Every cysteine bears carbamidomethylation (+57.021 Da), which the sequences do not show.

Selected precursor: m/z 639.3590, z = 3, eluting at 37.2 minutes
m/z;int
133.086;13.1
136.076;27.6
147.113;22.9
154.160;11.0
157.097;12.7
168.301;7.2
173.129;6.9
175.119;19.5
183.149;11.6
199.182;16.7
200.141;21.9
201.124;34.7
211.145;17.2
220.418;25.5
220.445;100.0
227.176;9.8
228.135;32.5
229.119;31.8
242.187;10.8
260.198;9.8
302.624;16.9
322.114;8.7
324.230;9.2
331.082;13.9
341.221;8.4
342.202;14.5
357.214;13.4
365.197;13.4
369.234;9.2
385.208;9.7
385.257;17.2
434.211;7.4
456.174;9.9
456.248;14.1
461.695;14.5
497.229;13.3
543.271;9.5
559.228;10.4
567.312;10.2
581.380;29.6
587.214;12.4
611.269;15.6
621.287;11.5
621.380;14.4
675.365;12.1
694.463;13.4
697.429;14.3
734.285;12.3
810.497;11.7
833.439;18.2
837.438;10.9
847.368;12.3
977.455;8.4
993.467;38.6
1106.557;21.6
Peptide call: LKDLINILCGTHMFLK (0.90)
Molecular formula: C87H146N22O22S2
Explained intensity: 24%
Cleavages seen: 9 of 15
Organism: Plasmodium falciparum
Order not shown by the fragments: L1-K2, L4-N6, G10-T11, H12-F14
Peak identities: y1 +K = 147.11; y2 +L = 260.20; y5 +HMF = 675.37; y7 +GT = 833.44; y8 +C = 993.47; y8++ = 497.23; y9 +L = 1106.56; b2 +LK = 242.19; b3 +D = 357.21; b6 +LIN = 697.43; b7 +I = 810.50; internal-LIN = 341.22; internal-DLI = 342.20; internal-DLIN = 456.25

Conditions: The sample material stems from Plasmodium falciparum 3D7. Conditions of this sample: genotype: episomal PfRbx1-myc expression; treatment: Myc-Trap immunoprecipitation; extract: anti-Myc immunoprecipitate eluate. enzyme=trypsin. Acquisition details: instrument Q Exactive HF, fragmentation HCD.